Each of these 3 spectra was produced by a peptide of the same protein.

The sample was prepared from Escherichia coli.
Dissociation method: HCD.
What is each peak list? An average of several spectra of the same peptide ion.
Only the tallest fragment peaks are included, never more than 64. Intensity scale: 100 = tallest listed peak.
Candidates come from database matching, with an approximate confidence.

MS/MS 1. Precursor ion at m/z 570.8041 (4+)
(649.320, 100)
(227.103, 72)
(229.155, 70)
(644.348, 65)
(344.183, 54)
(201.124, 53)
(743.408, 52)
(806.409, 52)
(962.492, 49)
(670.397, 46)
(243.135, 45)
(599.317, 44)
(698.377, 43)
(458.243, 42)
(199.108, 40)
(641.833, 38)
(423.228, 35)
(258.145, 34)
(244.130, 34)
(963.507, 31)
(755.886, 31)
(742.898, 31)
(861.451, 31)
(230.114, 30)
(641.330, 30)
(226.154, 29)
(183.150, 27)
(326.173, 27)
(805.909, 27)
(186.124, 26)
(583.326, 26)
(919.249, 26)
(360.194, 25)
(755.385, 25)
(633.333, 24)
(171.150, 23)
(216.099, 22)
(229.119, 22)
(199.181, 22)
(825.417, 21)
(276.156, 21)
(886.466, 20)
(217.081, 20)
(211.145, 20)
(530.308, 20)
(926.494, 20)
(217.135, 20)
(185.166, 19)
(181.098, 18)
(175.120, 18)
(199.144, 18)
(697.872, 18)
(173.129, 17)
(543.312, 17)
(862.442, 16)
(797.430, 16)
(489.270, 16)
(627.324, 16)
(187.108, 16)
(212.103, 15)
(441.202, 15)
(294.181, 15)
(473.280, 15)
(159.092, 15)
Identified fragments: 276.156: y2, 423.228: y3, 649.320: y5, 641.330: y10^2+, 697.872: y11^2+, 755.385: y12^2+, 805.909: y13^2+, 226.154: b2, 458.243: b4, 670.397: b6, 886.466: b8, 258.145: y2-18, 641.833: y10^2+ isotope, 755.886: y12^2+ isotope
Call: KPTMLVTDLTLRFDPEFEK
Estimated confidence: 0.99

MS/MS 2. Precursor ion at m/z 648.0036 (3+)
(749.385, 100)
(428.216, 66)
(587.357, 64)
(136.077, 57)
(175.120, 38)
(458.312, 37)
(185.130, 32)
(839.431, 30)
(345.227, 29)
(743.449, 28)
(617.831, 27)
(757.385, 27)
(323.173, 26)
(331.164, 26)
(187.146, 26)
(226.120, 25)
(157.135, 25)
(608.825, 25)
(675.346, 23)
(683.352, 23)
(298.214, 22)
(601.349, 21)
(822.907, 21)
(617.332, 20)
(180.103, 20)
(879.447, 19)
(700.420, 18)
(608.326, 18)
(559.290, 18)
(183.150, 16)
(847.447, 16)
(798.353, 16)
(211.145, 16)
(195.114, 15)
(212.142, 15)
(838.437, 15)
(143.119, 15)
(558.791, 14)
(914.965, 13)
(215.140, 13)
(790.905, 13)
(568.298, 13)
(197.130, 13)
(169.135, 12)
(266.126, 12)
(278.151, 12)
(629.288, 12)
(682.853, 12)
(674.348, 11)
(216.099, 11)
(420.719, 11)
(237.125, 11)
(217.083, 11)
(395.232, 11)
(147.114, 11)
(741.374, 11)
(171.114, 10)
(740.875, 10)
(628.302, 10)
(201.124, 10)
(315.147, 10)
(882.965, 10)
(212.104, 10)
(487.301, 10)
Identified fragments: 175.120: y1, 345.227: y3, 487.301: y5, 601.349: y6, 700.420: y7, 749.385: y13^2+, 822.907: y14^2+, 879.447: y15^2+, 914.965: y16^2+, 185.130: b2, 298.214: b3, 740.875: y13-17^2+, 790.905: y14-64^2+, 847.447: y15-64^2+, 882.965: y16-64^2+, 157.135: a2, 798.353: int(PQRDWD), 741.374: y13-17^2+ isotope
Call: LALM(+15.99)PQRDWDVNAAAVR
Estimated confidence: 0.99

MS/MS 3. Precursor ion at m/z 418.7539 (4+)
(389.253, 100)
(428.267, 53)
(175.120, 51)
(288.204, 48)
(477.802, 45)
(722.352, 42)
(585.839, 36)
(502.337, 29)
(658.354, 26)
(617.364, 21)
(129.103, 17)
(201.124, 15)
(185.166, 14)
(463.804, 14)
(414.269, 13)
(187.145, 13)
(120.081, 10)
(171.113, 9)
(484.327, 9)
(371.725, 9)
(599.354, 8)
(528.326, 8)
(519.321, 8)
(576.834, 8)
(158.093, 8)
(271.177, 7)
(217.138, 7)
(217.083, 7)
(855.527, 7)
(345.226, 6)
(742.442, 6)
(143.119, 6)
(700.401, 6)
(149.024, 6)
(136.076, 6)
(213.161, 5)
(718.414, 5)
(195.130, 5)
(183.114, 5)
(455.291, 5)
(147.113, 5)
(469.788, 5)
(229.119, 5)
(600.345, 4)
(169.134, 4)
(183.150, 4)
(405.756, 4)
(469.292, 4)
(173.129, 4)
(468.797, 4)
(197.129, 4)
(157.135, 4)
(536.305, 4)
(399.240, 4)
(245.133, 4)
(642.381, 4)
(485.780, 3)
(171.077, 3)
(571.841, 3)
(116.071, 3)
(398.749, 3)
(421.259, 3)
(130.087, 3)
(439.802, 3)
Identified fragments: 175.120: y1, 288.204: y2, 389.253: y3, 195.130: y3^2+, 502.337: y4, 617.364: y5, 718.414: y6, 742.442: b6, 371.725: b6^2+, 855.527: b7, 428.267: b7^2+, 477.802: b8^2+, 528.326: b9^2+, 585.839: b10^2+, 642.381: b11^2+, 158.093: y1-17, 271.177: y2-17, 484.327: y4-18, 599.354: y5-18, 700.401: y6-18, 468.797: b8-18^2+, 469.292: b8-17^2+, 519.321: b9-18^2+, 576.834: b10-18^2+, 173.129: int(VT-28), 183.114: int(VT-18), 185.166: int(LV-28), 201.124: int(VT), 213.161: int(LV), 217.083: int(TD), 217.138: int(ML-28), 229.119: int(DL), 245.133: int(ML), 469.788: b8-17^2+ isotope
Call: KRKPTMLVTDLTLR
Estimated confidence: 0.99

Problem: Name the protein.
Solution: Catalase-peroxidase (katG, P13029).

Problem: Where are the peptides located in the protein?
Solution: KRKPTMLVTDLTLR (368-381), KPTMLVTDLTLRFDPEFEK (370-388), LALMPQRDWDVNAAAVR (492-508).

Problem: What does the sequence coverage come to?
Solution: Covered residues: 38/726 (5%).